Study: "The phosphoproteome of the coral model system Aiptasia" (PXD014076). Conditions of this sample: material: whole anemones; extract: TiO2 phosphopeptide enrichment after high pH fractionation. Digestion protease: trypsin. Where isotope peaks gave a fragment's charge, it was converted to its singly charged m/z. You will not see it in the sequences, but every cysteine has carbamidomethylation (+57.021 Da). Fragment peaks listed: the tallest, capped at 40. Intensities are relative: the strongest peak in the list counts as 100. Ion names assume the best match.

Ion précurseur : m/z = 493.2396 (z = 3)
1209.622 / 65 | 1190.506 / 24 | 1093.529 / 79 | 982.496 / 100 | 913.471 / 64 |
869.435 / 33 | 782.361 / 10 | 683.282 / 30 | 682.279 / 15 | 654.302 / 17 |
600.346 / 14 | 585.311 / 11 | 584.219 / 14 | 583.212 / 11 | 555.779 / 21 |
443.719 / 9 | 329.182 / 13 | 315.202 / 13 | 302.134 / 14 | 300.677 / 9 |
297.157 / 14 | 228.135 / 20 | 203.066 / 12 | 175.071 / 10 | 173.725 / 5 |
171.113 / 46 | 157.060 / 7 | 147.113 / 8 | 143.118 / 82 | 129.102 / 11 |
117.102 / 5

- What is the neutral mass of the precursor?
  Evaluating 3 × (m/z − 1.00728) gives 1476.697 Da.

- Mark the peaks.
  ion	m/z
y1-H2O+	129.102
a2+	143.118
y1+	147.113
b2+	171.113
int VQ	228.135
y5++	300.677
y3+	315.202
y10-H3PO4++	555.779
y5+	600.346
y11++	654.302
y8+	913.471
y9-H3PO4+	982.496
y11-H3PO4+	1209.622

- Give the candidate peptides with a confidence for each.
  AVVQS(+79.97)PTDERPAK (prob. 0.99)

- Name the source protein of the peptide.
  Dynein heavy chain 1, axonemal (A0A913YN16), residues 280 to 292.

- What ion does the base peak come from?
  For m/z 982.496, the assignment is y9-H3PO4+: the last 9 residues (SPTDERPAK), charge 1+ after loss of phosphoric acid.